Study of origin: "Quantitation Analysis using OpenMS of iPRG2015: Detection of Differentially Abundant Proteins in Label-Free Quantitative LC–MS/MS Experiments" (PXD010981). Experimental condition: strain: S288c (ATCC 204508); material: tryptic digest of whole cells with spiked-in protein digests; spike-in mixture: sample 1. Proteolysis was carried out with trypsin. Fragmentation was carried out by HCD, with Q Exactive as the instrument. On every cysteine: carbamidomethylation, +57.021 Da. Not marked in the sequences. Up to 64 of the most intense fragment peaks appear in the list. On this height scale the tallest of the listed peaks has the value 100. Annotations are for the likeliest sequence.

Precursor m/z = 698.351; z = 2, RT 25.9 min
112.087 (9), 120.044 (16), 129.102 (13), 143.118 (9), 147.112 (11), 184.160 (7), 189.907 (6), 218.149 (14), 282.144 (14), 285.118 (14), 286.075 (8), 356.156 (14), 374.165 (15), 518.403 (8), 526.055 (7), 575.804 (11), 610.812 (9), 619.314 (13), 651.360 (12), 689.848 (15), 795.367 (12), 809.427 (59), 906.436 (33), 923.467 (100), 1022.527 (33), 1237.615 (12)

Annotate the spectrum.
y1 +K 147.112
y5 651.360
y7 +GT 809.427
y8 +N 923.467
y9 +V 1022.527
y11^2 +GA 575.804
y12 +S 1237.615
y12^2 619.314
b5 374.165
y1-H2O 129.102
y8-NH3 906.436
y12-NH3^2 610.812
b4-H2O 285.118
b5-H2O 356.156
prec-NH3^2 689.848
R-NH3 immonium 112.087

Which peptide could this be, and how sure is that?
#1 ASSGAVNGTSFNRK	99%

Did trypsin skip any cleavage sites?
1; cleavage was missed after R13.